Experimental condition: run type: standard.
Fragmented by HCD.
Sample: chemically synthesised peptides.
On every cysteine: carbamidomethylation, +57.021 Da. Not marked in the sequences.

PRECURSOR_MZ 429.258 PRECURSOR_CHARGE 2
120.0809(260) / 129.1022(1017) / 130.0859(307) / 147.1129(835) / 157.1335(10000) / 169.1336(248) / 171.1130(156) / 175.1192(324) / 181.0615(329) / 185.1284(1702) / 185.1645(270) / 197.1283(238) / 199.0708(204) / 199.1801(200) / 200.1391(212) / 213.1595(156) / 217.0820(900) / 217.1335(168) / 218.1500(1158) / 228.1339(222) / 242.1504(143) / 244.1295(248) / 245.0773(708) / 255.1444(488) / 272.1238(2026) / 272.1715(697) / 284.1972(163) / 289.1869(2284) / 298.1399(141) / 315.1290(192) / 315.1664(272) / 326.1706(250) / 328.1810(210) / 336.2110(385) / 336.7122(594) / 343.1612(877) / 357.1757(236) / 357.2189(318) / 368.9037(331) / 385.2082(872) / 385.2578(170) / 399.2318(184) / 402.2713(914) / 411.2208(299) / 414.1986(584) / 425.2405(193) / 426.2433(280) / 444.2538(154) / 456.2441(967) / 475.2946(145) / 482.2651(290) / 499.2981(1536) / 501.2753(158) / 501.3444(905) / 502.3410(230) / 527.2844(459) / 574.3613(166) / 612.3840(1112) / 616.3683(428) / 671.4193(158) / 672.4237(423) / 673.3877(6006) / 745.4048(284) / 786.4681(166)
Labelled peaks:
mz,ion
129.1022,y_1-H2O
130.0859,y_1-NH3
147.1129,y_1
157.1335,a_2
171.1130,internal-IG
185.1284,b_2
185.1645,internal-VI-CO
200.1391,y_2-H2O
213.1595,internal-VI
218.1500,y_2
242.1504,b_3
272.1238,internal-GDV
284.1972,internal-VIA
289.1869,y_3
357.1757,b_4
385.2082,internal-IGDV
402.2713,y_4
456.2441,b_5
501.3444,y_5
616.3683,y_6
673.3877,y_7
786.4681,y_8
Proposed sequence: AIGDVIAAK [0.99]
PTMs: none
Chemical formula: C38H68N10O12
Calculated monoisotopic mass: 856.5018 Da
Backbone bonds with an ion: 8 of 8
Observed mass: 856.501 Da
Stretches of unproven order: none